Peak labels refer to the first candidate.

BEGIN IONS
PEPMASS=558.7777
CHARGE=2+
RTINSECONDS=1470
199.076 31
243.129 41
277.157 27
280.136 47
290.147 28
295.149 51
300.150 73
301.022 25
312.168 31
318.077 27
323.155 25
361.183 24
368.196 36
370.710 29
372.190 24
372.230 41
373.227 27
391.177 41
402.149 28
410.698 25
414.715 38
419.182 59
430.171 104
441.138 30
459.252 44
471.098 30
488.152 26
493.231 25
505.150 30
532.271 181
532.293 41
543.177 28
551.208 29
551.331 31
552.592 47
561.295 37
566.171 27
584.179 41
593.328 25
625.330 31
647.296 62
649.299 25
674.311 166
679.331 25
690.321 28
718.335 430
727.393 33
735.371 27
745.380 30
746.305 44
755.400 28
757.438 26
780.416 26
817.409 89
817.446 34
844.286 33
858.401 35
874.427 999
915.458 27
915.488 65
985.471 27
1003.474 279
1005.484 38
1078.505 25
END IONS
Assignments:
| m/z | ion |
|---|---|
| 419.182 | y3 +RDE |
| 532.271 | y4 +I |
| 647.296 | y5 +D |
| 718.335 | y6 +A |
| 817.409 | y7 +V |
| 874.427 | y8 +G |
| 1003.474 | y9 +E |
| 243.129 | b2 +IE |
| 300.150 | b3 +G |
| 985.471 | y9-H2O |
| 493.231 | y9-H2O++ |
Best candidate: IEGVADIRDE
Match probability: 0.99
Close rivals: nothing close
Calculated monoisotopic mass: 1115.5459 Da
Precursor error: -4.5 ppm
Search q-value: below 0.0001
Organism: Caulobacter vibrioides
Observed mass: 1115.541 Da
Cleavage: one end was not made by the enzyme

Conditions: The sample comes from Caulobacter vibrioides NA1000. The sample: strain: NA1000; medium: PYE. Enzymatic digestion was performed using trypsin. Instrument = timsTOF Pro.